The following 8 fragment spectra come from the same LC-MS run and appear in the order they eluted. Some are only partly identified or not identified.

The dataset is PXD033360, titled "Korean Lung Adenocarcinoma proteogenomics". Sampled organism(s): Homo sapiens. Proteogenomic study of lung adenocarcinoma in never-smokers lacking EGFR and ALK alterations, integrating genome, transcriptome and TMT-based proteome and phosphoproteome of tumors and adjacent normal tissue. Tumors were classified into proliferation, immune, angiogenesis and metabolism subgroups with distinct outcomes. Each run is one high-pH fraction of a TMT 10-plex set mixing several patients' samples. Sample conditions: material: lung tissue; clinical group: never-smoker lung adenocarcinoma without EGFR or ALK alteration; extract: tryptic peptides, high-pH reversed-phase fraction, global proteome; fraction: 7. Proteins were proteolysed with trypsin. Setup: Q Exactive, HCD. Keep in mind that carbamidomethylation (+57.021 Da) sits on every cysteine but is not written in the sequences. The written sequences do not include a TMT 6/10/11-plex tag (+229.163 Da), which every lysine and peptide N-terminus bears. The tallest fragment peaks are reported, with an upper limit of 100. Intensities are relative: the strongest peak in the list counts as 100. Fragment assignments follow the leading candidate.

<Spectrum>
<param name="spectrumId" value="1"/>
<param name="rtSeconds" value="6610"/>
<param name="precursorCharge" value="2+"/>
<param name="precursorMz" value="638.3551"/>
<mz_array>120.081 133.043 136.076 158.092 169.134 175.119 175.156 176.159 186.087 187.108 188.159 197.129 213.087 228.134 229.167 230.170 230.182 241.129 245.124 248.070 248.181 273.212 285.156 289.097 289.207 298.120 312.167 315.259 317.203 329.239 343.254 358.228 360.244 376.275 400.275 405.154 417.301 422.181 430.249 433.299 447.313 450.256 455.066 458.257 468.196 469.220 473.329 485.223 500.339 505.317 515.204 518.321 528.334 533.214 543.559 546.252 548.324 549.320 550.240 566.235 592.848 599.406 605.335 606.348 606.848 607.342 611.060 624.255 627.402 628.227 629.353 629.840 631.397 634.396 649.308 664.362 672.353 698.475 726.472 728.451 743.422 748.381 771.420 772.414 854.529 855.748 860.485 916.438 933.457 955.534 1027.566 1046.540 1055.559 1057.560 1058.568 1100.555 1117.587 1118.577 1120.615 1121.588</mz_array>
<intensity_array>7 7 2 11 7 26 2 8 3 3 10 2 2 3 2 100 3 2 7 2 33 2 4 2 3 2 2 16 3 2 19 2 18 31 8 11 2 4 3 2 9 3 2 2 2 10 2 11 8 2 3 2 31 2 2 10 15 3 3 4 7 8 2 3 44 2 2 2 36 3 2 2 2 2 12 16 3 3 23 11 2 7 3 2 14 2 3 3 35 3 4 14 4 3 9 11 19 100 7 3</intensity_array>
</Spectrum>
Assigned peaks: 175.119 y1, 422.181 y3, 550.240 y4, 649.308 y5, 748.381 y6, 933.457 y8, 343.254 b1, 400.275 b2, 528.334 b3, 627.402 b4, 726.472 b5, 854.529 b6, 158.092 y1-NH3, 245.124 y2-NH3, 405.154 y3-NH3, 533.214 y4-NH3, 916.438 y8-NH3, 315.259 a1, 500.339 a3, 599.406 a4, 698.475 a5, 629.353 precursor-H2O^2, 629.840 precursor-NH3^2, 285.156 int. GQV, 133.043 imm. C(cam), 230.170 tag ion
Putative peptide: LGQVVQCSR
Confidence in the match: 99%

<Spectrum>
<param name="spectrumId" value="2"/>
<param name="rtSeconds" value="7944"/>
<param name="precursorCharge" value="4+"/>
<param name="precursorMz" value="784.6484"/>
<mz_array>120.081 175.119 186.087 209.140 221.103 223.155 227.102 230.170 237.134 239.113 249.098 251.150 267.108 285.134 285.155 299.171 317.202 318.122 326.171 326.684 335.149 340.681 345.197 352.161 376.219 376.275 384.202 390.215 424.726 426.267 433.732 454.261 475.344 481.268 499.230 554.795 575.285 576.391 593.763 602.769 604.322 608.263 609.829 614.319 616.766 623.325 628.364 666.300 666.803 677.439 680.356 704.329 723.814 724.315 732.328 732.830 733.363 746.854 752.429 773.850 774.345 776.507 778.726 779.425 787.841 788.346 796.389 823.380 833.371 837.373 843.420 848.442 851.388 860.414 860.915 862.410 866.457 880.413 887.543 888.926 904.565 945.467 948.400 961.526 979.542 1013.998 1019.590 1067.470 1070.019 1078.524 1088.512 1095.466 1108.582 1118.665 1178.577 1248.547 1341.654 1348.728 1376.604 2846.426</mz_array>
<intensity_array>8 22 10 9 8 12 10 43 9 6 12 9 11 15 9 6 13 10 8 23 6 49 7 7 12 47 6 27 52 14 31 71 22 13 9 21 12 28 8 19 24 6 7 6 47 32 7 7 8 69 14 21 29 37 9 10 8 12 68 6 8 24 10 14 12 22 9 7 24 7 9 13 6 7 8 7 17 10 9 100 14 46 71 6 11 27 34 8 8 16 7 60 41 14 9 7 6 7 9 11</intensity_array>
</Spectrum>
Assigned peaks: 175.119 y1, 335.149 y2, 604.322 y5, 733.363 y6, 862.410 y7, 746.854 y12^2, 796.389 y13^2, 860.414 y14^2, 888.926 y15^2, 945.467 y16^2, 1013.998 y17^2, 1078.524 y18^2, 1178.577 y20^2, 317.202 b1, 454.261 b2, 680.356 b4, 340.681 b4^2, 779.425 b5, 390.215 b5^2, 866.457 b6, 433.732 b6^2, 979.542 b7, 1108.582 b8, 554.795 b8^2, 623.325 b9^2, 318.122 y2-NH3, 1088.512 y9-NH3, 1248.547 y10-NH3, 1376.604 y11-NH3, 880.413 y15-NH3^2, 848.442 b6-H2O, 424.726 b6-H2O^2, 961.526 b7-H2O, 481.268 b7-H2O^2, 614.319 b9-H2O^2, 426.267 a2, 186.087 int. GQ, 223.155 int. HL-CO, 227.102 int. PE, 239.113 int. EH-CO, 249.098 int. EH-H2O, 251.150 int. HL, 267.108 int. EH, 285.155 int. GQV, 299.171 int. LGQ, 326.171 int. PEV, 230.170 tag ion, 860.915 y14^2+i
Putative peptide: SHPEVSIEHLGQVVQCSREEGLVCR selected as M+1
Confidence in the match: 99%

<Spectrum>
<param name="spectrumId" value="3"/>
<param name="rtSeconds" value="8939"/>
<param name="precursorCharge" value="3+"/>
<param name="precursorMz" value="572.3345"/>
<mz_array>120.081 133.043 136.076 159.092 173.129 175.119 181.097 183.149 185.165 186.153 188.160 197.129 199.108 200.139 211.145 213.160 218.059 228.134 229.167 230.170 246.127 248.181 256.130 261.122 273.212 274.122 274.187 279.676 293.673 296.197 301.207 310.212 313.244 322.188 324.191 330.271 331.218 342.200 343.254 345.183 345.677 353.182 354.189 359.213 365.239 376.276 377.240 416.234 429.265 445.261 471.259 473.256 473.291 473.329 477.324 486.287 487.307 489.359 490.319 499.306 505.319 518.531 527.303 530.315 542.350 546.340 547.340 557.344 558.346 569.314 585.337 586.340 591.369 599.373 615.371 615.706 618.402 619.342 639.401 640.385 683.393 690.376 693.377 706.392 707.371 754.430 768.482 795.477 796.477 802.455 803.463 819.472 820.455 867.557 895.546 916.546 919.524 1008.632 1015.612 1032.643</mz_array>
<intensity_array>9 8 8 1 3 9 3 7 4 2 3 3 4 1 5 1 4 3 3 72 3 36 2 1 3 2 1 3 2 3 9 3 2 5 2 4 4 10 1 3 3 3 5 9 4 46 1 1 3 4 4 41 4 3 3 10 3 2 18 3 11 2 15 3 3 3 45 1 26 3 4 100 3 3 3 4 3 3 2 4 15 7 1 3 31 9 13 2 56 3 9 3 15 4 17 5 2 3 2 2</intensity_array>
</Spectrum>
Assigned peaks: 376.276 y1, 490.319 y2, 547.340 y3, 707.371 y4, 354.189 y4^2, 820.455 y5, 919.524 y6, 359.213 b1, 473.256 b2, 586.340 b3, 683.393 b4, 796.477 b5, 895.546 b6, 1008.632 b7, 473.291 y2-NH3, 530.315 y3-NH3, 345.677 y4-NH3^2, 569.314 b3-NH3, 331.218 a1, 445.261 a2, 558.346 a3, 768.482 a5, 183.149 int. IP-CO, 185.165 int. IV-CO, 200.139 int. NI-CO, 211.145 int. IP, 213.160 int. IV, 218.059 int. CG, 228.134 int. NI, 246.127 int. LC-CO, 274.122 int. LC, 310.212 int. PIV, 133.043 imm. C(cam), 230.170 tag ion
Putative peptide: ENIPIVLCGNK
Confidence in the match: 99%

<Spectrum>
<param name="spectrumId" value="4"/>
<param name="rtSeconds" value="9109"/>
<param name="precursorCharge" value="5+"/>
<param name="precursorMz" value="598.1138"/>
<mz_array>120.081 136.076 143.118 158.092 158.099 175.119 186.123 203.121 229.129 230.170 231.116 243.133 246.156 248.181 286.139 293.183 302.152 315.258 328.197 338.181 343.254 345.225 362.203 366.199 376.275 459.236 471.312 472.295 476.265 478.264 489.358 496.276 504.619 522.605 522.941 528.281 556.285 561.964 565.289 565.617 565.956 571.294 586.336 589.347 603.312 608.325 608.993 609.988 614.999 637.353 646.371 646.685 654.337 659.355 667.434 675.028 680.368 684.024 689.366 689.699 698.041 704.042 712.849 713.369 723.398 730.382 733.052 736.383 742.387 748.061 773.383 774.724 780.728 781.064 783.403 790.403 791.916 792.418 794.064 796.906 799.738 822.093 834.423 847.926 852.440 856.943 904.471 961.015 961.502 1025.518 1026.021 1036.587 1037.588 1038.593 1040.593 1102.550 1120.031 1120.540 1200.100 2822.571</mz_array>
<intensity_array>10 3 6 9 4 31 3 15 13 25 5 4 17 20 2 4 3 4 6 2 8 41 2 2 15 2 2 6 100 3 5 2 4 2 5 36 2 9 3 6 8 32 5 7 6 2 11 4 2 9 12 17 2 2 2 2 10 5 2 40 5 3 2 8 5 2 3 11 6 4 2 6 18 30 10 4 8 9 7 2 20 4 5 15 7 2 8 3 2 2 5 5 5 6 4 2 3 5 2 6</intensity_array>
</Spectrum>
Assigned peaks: 175.119 y1, 246.156 y2, 345.225 y3, 476.265 y4, 589.347 y5, 646.371 y6, 343.254 b1, 472.295 b2, 586.336 b3, 723.398 b4, 362.203 b4^2, 852.440 b5, 791.916 b11^2, 528.281 b11^3, 571.294 b12^3, 608.993 b13^3, 646.685 b14^3, 689.699 b15^3, 742.387 b17^3, 780.728 b18^3, 799.738 b19^3, 158.092 y1-NH3, 229.129 y2-NH3, 328.197 y3-NH3, 459.236 y4-NH3, 834.423 b5-H2O, 783.403 b11-NH3^2, 847.926 b12-NH3^2, 904.471 b13-NH3^2, 961.015 b14-NH3^2, 315.258 a1, 203.121 int. MV-CO, 231.116 int. MV, 243.133 int. EI, 286.139 int. EGV, 302.152 int. GIM, 120.081 imm. F, 230.170 tag ion, 781.064 b18^3+i, 792.418 b11^2+i
Putative peptide: IENHEGVRRFDEILEASDGIMVAR selected as M+1
Confidence in the match: 99%

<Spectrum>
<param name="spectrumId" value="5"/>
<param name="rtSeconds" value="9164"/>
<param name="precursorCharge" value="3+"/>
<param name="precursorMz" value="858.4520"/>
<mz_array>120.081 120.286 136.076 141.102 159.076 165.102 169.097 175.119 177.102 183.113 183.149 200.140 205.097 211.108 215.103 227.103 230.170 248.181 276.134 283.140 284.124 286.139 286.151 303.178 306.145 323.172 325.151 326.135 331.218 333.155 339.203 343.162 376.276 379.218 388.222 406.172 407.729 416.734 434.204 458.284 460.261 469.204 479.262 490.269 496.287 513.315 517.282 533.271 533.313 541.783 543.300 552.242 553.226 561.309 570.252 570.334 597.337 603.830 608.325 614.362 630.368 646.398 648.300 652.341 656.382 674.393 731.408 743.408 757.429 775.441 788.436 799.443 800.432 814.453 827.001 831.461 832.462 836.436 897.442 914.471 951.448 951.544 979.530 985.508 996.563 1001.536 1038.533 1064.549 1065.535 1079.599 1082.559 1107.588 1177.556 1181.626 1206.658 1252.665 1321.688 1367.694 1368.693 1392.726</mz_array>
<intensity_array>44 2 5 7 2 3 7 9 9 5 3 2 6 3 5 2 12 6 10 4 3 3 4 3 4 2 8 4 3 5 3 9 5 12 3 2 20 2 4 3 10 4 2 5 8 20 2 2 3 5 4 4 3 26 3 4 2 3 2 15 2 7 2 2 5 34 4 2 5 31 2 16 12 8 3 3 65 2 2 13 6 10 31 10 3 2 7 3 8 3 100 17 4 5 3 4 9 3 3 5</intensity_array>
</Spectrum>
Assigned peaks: 175.119 y1, 303.178 y2, 513.315 y4, 614.362 y5, 743.408 y6, 800.432 y7, 914.471 y8, 985.508 y9, 1082.559 y10, 541.783 y10^2, 1181.626 y11, 1252.665 y12, 1367.694 y13, 331.218 b1, 460.261 b2, 561.309 b3, 674.393 b4, 775.441 b5, 832.462 b6, 979.530 b7, 1107.588 b8, 1206.658 b9, 1321.688 b10, 1392.726 b11, 286.151 y2-NH3, 496.287 y4-NH3, 597.337 y5-NH3, 897.442 y8-NH3, 1064.549 y10-H2O, 1065.535 y10-NH3, 533.271 y10-NH3^2, 543.300 b3-H2O, 656.382 b4-H2O, 757.429 b5-H2O, 814.453 b6-H2O, 533.313 a3, 646.398 a4, 1079.599 a8, 141.102 int. PA-CO, 159.076 int. TG, 169.097 int. PA, 177.102 int. GF-CO, 205.097 int. GF, 215.103 int. VD, 276.134 int. FQ, 283.140 int. PAN, 286.139 int. VDA, 306.145 int. TGF, 333.155 int. GFQ, 339.203 int. PIQ, 343.162 int. QVD, 434.204 int. TGFQ, 469.204 int. PANGQ(deam), 570.252 int. PANGQ(deam)T, 120.081 imm. F, 230.170 tag ion, 1368.693 y13+i
Putative peptide: TETITGFQVDAVPANGQ(deam)TPIQR
Confidence in the match: 50%
Other possibilities: TETITGFQVDAVPAN(deam)GQTPIQR, 50%
The doubt is over which residue is modified.

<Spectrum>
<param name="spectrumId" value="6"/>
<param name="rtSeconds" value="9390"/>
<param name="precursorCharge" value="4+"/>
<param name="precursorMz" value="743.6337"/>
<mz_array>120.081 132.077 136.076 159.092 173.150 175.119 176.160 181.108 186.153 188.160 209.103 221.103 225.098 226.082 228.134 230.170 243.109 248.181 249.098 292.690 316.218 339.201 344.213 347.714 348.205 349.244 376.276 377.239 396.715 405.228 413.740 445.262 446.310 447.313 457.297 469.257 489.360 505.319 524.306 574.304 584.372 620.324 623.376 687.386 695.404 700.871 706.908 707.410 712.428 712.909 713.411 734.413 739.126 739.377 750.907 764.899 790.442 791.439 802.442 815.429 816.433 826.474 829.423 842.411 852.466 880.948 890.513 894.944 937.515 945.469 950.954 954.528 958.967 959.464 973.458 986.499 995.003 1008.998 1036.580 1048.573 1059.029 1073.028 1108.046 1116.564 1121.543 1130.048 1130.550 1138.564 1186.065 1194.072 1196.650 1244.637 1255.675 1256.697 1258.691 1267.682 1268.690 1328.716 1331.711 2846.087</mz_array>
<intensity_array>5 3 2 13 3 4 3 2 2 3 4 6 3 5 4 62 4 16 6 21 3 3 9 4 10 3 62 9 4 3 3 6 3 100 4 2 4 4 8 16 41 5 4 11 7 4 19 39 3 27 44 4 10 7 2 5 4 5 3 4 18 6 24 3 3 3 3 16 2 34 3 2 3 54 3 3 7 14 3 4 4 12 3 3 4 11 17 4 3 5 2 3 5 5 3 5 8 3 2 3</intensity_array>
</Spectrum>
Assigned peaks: 376.276 y1, 447.313 y2, 584.372 y3, 292.690 y3^2, 712.428 y4, 826.474 y5, 413.740 y5^2, 954.528 y6, 344.213 b1, 445.262 b2, 574.304 b3, 687.386 b4, 816.433 b5, 945.469 b6, 1244.637 b8, 700.871 b9^2, 764.899 b10^2, 829.423 b11^2, 894.944 b12^2, 959.464 b13^2, 1008.998 b14^2, 1073.028 b15^2, 1130.048 b16^2, 1194.072 b17^2, 695.404 y4-NH3, 348.205 y4-NH3^2, 405.228 y5-NH3^2, 469.257 y6-NH3^2, 1036.580 y7-NH3, 950.954 b13-NH3^2, 1121.543 b16-NH3^2, 316.218 a1, 739.126 precursor-NH3^4, 181.108 int. HA-CO, 209.103 int. HA, 228.134 int. VQ, 243.109 int. QN, 159.092 imm. W, 230.170 tag ion, 739.377 precursor-NH3^4+i, 1130.550 b16^2+i
Putative peptide: NTELEEWLRQEMEVQNQHAK selected as M+1
Confidence in the match: 99%

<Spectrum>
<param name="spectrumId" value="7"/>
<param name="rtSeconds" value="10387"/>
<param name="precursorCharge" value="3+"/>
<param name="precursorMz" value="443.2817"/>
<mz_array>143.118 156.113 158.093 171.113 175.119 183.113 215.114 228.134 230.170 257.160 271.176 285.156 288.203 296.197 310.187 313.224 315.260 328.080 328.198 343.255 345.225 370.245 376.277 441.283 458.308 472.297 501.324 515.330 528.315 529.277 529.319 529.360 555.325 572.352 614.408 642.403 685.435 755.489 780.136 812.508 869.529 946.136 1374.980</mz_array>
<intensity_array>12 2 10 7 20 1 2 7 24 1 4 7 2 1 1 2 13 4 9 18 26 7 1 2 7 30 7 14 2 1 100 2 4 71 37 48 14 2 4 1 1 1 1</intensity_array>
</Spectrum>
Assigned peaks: 175.119 y1, 288.203 y2, 345.225 y3, 458.308 y4, 515.330 y5, 572.352 y6, 685.435 y7, 343.255 b1, 472.297 b2, 529.319 b3, 642.403 b4, 755.489 b5, 812.508 b6, 869.529 b7, 158.093 y1-NH3, 271.176 y2-NH3, 328.198 y3-NH3, 441.283 y4-NH3, 555.325 y6-NH3, 315.260 a1, 501.324 a3, 614.408 a4, 143.118 int. GI-CO, 171.113 int. GI, 228.134 int. LGG, 285.156 int. GGLG, 230.170 tag ion
Putative peptide: LEGILGGLGLR selected as M+1
Confidence in the match: 99%

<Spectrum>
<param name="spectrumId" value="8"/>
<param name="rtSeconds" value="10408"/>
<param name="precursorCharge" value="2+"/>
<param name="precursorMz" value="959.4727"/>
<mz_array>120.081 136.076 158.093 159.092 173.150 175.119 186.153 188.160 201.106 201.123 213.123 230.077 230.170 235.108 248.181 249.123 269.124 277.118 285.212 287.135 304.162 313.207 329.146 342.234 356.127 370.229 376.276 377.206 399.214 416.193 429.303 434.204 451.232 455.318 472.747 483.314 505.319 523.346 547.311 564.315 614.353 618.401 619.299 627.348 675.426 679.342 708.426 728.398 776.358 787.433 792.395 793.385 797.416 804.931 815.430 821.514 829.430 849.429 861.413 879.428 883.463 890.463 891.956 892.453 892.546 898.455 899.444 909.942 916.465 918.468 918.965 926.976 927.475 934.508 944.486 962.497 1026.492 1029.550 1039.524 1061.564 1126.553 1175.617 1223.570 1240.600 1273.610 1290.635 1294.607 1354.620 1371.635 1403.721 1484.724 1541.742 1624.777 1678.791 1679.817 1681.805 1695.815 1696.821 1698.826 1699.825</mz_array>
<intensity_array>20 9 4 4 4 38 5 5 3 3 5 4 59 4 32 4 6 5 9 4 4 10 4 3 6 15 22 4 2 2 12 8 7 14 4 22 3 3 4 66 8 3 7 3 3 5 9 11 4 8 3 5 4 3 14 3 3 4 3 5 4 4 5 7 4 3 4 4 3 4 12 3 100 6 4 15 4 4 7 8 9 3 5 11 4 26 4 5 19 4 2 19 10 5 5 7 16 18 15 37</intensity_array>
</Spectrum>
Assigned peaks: 175.119 y1, 304.162 y2, 451.232 y3, 564.315 y4, 679.342 y5, 793.385 y6, 892.453 y7, 1039.524 y8, 1126.553 y9, 1240.600 y10, 1371.635 y11, 1484.724 y12, 1541.742 y13, 377.206 b1, 547.311 b3, 792.395 b5, 879.428 b6, 1026.492 b7, 158.093 y1-NH3, 287.135 y2-NH3, 434.204 y3-NH3, 776.358 y6-NH3, 1223.570 y10-NH3, 370.229 b2-CH4SO, 483.314 b3-CH4SO, 614.353 b4-CH4SO, 728.398 b5-CH4SO, 815.430 b6-CH4SO, 861.413 b6-H2O, 962.497 b7-CH4SO, 1061.564 b8-CH4SO, 1175.617 b9-CH4SO, 1290.635 b10-CH4SO, 1403.721 b11-CH4SO, 927.475 precursor-CH4SO^2, 329.146 int. VND, 416.193 int. GIMN, 120.081 imm. F, 230.170 tag ion
Putative peptide: M(ox)GIMNSFVNDIFER
Confidence in the match: 99%